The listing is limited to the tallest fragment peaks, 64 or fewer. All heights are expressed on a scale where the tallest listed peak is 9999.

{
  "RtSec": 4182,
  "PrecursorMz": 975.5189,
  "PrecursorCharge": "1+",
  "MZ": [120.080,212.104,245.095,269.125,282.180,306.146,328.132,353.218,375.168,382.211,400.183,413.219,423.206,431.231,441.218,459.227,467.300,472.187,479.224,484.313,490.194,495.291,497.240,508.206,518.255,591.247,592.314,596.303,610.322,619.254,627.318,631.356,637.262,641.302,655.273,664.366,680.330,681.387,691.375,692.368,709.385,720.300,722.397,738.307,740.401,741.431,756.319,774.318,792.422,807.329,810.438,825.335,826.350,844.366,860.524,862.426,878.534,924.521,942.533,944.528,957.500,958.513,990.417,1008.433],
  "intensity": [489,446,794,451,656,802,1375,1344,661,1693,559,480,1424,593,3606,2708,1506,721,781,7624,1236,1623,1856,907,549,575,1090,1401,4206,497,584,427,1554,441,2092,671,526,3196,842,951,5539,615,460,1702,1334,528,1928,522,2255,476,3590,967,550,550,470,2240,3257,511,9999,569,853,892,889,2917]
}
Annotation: 709.385 b7, 610.322 b6, 810.438 b8, 792.422 b8-H2O, 862.426 y8, 382.211 b4, 495.291 b5, 467.300 a5, 596.303 internal PNGLDV, 592.314 b6-H2O, 692.368 b7-NH3, 957.500 precursor-H2O, 691.375 b7-H2O, 400.183 internal NGLD, 120.080 immonium F, 269.125 internal PNG
Possible sequences:
* LPNGLDVTF | 99%
PTMs: none | Precursor mass error: +4.4 ppm | Cleavages seen: 6 of 8 | Source protein: Sorting and assembly machinery component 50 homolog (SAMM50, Q9Y512) | Measured neutral mass: 974.512 Da

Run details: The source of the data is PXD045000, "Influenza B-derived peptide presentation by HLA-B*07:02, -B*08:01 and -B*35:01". Organism(s): Homo sapiens. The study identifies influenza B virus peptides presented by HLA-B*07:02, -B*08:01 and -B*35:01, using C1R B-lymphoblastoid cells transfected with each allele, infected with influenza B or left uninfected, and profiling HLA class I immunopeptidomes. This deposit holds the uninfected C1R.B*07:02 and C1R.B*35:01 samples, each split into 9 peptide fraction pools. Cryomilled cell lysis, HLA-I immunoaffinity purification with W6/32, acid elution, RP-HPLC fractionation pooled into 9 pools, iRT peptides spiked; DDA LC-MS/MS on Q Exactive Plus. The samples were not digested with a protease.